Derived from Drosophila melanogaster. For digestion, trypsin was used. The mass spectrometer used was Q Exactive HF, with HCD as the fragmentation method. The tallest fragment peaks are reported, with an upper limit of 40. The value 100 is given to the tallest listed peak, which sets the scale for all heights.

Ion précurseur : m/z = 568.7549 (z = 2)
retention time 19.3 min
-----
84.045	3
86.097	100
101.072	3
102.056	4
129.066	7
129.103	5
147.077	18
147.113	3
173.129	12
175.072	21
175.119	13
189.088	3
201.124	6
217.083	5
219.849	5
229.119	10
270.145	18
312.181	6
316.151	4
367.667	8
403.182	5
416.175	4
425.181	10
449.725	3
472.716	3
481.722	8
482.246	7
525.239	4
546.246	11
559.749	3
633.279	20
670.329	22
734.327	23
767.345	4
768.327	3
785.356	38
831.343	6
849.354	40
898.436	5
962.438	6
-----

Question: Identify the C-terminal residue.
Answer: Arginine, i.e. R.

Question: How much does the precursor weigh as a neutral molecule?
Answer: Using (m/z − 1.00728) × 2, the mass is 1135.495 Da.

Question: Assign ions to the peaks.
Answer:
86.097: immonium L/I
849.354: y7
785.356: y7-64
734.327: y6
670.329: y6-64
175.072: b2
633.279: y5
147.077: a2
270.145: b3-18
175.119: y1
173.129: int. SI-28
546.246: y4
229.119: int. ID
425.181: y7^2
481.722: y8^2
367.667: y6^2
482.246: y4-64
962.438: y8
201.124: int. SI
831.343: y7-18
312.181: y2
898.436: y8-64
217.083: int. DT
403.182: b4
525.239: y9^2
316.151: int. SID
416.175: y7-18^2
472.716: y8-18^2
449.725: y8-64^2
559.749: parent-18^2
189.088: int. TS

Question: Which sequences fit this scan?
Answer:
1) SSIDTSSM(ox)HR | firm

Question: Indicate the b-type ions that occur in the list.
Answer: b2 and b4.

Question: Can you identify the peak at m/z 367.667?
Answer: m/z 367.667: y6^2, the last 6 residues (TSSMHR), charge 2+.